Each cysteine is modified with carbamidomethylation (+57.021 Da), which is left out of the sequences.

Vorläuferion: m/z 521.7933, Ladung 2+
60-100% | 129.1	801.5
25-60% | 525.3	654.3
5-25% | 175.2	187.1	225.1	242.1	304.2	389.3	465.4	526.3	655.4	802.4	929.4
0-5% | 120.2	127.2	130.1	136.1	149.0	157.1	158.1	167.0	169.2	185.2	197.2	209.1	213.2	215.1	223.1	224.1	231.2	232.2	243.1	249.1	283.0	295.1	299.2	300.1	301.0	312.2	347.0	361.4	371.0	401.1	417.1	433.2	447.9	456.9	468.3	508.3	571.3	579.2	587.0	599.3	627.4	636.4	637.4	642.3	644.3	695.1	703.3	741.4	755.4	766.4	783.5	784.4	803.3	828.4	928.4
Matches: {"LKFEGGVHR": 0.99}
Error: +0.1 ppm
Share of listed intensity explained: 55%
Cleavages seen: 7 of 8
Protein match: Peptide chain release factor 1 (prfA, A0R214)
Residues: 178-186
Organism: Mycolicibacterium smegmatis
Observed mass: 1041.572 Da
Annotated peaks: {"y1+": 175.2, "y2+": 312.2, "y4+": 468.3, "y5+": 525.3, "y6+": 654.3, "y7+": 801.5, "y8+": 929.4, "y8++": 465.4, "b2+": 242.1, "b3+": 389.3, "y1-H2O+": 157.1, "y2-NH3+": 295.1, "y5-NH3+": 508.3, "y7-NH3+": 784.4, "b2-NH3+": 225.1, "y5+ M+1": 526.3, "y6+ M+1": 655.4, "y7+ M+1": 802.4}

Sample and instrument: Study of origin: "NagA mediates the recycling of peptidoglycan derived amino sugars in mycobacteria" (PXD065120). The biological source of the sample is Mycolicibacterium smegmatis. Conditions of this sample: material: whole cells; medium: Middlebrook 7H9; time: mid-exponential phase (OD600 0.8); genotype: nagA deletion mutant. Digest: trypsin. The instrument was Orbitrap Fusion. Fragment tolerance: 0.5 m/z.